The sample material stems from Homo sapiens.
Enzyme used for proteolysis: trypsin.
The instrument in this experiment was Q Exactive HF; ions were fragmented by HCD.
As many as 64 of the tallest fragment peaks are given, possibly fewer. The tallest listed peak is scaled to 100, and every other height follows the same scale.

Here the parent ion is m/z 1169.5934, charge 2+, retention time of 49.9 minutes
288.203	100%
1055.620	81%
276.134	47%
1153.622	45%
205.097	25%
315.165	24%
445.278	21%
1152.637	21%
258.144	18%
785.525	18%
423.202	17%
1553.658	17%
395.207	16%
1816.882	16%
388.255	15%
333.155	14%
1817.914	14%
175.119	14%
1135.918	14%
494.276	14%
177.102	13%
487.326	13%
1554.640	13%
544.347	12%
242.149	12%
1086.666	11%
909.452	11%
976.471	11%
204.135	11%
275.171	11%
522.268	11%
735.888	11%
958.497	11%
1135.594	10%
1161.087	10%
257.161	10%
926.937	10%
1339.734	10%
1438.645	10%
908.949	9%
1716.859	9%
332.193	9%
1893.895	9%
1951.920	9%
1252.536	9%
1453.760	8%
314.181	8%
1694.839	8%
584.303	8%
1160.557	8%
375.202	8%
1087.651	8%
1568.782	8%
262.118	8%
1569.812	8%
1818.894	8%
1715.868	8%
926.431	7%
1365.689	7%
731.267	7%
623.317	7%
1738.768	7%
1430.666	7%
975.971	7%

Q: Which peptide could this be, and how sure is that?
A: GFAFVTFDDHDSVDK[Carbamidomethyl]IVIQK (85%); something else (15%)

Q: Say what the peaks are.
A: 275.171 y2, 388.255 y3, 487.326 y4, 785.525 y6, 1086.666 y9, 1453.760 y12, 1568.782 y13, 1715.868 y14, 1816.882 y15, 908.949 y15^2, 958.497 y16^2, 205.097 b2, 276.134 b3, 423.202 b4, 522.268 b5, 623.317 b6, 1252.536 b11, 1438.645 b13, 1553.658 b14, 1738.768 b15, 926.431 b16^2, 975.971 b17^2, 257.161 y2-18, 258.144 y2-17, 177.102 a2, 395.207 a4, 494.276 a5, 1161.087 prec-17^2, 909.452 y15^2 isotope, 926.937 b16^2 isotope, 976.471 b17^2 isotope, 1716.859 y14 isotope

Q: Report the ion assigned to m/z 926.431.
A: That's b16^2 at m/z 926.431, in other words the first 16 residues (GFAFVTFDDHDSVDKI), charge 2+.